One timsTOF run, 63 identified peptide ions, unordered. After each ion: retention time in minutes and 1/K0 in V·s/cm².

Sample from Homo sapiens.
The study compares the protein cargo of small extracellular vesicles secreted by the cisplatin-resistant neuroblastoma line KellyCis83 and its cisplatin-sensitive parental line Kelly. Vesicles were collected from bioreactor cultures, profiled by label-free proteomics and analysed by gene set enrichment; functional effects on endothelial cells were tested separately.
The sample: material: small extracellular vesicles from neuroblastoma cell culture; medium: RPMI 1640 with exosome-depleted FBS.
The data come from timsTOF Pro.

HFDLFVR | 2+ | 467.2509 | 28.8 min | 0.840
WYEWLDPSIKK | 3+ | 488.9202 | 36.7 min | 0.776
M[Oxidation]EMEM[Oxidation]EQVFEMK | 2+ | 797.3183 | 29.0 min | 1.042
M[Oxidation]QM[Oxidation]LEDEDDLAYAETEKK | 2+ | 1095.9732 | 23.3 min | 1.191
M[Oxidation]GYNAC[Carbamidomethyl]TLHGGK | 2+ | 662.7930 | 10.3 min | 0.962
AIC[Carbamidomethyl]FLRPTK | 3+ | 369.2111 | 21.8 min | 0.708
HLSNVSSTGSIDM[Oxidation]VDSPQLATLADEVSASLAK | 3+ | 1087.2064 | 50.9 min | 1.080
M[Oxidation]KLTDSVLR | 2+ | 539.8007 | 16.9 min | 0.870
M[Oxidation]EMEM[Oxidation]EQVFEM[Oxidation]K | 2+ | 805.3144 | 22.3 min | 1.034
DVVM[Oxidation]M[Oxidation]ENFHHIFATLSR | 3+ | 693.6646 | 35.8 min | 0.905
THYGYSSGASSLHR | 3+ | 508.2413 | 11.8 min | 0.780
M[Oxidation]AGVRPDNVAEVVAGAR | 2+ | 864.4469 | 26.5 min | 1.070
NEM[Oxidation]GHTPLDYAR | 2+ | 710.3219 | 16.8 min | 1.003
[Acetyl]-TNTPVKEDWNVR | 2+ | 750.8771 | 23.7 min | 0.995
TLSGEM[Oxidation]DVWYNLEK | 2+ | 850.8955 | 37.0 min | 1.058
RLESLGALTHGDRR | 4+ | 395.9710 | 14.5 min | 0.719
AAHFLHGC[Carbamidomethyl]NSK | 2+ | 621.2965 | 9.1 min | 0.926
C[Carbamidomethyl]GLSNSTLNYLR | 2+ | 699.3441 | 30.7 min | 0.984
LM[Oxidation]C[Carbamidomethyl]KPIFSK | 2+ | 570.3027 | 15.4 min | 0.911
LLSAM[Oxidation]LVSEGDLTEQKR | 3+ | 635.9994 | 30.4 min | 0.916
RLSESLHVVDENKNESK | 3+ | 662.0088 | 12.4 min | 0.923
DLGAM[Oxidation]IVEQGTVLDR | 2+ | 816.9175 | 38.8 min | 1.048
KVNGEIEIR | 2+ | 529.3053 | 13.3 min | 0.878
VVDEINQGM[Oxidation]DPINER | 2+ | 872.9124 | 23.4 min | 1.056
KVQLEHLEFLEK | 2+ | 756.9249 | 28.6 min | 1.035
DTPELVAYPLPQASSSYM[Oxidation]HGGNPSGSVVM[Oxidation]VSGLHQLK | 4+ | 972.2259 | 39.1 min | 1.127
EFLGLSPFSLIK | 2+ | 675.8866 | 55.4 min | 0.963
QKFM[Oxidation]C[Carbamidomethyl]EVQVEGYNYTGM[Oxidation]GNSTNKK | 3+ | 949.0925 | 21.0 min | 1.080
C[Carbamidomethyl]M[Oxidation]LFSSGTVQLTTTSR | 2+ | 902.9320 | 33.2 min | 1.106
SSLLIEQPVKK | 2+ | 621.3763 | 20.0 min | 0.976
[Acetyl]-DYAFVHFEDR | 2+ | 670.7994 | 36.7 min | 0.962
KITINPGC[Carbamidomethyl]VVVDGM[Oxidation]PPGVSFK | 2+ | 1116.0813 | 37.7 min | 1.224
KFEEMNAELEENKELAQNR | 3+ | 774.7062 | 23.3 min | 0.988
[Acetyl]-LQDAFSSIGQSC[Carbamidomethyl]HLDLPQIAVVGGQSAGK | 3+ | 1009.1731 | 49.3 min | 1.230
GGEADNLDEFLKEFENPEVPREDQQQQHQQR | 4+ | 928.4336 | 42.9 min | 1.029
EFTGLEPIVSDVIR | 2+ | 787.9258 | 49.5 min | 1.029
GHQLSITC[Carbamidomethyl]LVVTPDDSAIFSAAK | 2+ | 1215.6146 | 46.7 min | 1.293
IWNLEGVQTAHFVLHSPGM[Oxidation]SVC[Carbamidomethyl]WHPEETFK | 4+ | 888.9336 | 42.4 min | 1.089
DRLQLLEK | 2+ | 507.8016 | 20.6 min | 0.852
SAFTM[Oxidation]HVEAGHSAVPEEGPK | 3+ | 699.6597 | 16.9 min | 0.973
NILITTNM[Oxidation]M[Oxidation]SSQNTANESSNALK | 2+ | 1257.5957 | 26.4 min | 1.305
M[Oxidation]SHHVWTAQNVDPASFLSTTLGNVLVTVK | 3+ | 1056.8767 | 56.7 min | 1.114
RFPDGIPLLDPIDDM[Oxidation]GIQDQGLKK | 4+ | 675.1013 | 44.7 min | 0.932
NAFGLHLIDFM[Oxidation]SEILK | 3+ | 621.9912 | 49.6 min | 0.850
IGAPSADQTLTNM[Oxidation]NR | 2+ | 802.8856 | 19.5 min | 1.026
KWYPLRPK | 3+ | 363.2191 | 13.3 min | 0.708
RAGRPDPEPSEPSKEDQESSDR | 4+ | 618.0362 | 9.4 min | 0.916
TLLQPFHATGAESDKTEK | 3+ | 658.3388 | 20.3 min | 0.946
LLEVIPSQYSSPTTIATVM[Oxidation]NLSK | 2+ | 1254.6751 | 46.7 min | 1.310
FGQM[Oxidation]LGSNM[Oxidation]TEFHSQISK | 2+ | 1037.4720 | 22.5 min | 1.190
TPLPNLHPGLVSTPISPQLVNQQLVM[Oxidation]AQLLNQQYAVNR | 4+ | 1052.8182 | 51.7 min | 1.214
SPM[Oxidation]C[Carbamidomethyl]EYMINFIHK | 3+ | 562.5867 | 32.9 min | 0.816
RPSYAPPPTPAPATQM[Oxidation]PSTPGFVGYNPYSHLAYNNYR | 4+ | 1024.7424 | 35.9 min | 0.951
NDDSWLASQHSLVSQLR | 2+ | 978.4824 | 35.9 min | 1.157
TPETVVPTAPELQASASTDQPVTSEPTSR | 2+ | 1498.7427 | 34.3 min | 1.366
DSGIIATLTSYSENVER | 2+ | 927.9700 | 47.9 min | 1.130
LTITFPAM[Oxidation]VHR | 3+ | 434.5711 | 30.8 min | 0.729
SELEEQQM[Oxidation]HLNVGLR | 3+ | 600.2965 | 23.8 min | 0.840
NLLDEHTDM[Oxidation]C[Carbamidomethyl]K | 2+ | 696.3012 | 14.8 min | 0.974
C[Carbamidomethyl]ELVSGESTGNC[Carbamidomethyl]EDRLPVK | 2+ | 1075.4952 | 23.1 min | 1.182
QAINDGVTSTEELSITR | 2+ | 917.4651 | 30.5 min | 1.111
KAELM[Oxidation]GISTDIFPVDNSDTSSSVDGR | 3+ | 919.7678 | 38.3 min | 0.994
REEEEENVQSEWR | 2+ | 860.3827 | 16.0 min | 1.026